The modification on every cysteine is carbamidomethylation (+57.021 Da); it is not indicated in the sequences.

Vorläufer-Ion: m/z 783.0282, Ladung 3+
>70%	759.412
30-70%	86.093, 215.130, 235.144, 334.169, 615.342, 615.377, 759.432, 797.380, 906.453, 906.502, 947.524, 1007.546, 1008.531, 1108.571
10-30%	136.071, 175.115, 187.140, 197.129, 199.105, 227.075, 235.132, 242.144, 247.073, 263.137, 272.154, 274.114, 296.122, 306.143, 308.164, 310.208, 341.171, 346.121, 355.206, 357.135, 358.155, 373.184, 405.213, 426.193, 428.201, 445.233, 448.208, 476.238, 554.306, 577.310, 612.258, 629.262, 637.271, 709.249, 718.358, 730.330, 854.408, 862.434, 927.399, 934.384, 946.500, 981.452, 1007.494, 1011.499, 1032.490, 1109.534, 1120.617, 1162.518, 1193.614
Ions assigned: 615.377 -> y5, 759.412 -> y7, 906.502 -> y8, 1007.546 -> y9, 1120.617 -> y10, 263.137 -> b2, 405.213 -> b4, 445.233 -> y8-NH3^2, 927.399 -> y16-H2O^2, 934.384 -> b9-H2O, 235.144 -> a2, 306.143 -> int(YAA)
Ranked matches:
1. VYAAATEDMDCLTFGSPVLMR 90%
Modified residues: only the fixed ones | Formula: C101H159N25O33S3 | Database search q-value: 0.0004 | Source protein: Flap endonuclease 1 (FEN1, P39748) | Protein's organism: Homo sapiens | Residues the ladder does not order: V1-Y2, A5-C11, G15-S16, P17-R21

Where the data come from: Material from Homo sapiens was analysed. Experimental condition: strain: 201B7 (induced pluripotent stem cell line); material: cells. Enzymatic digestion was performed using trypsin. The data come from TripleTOF 5600.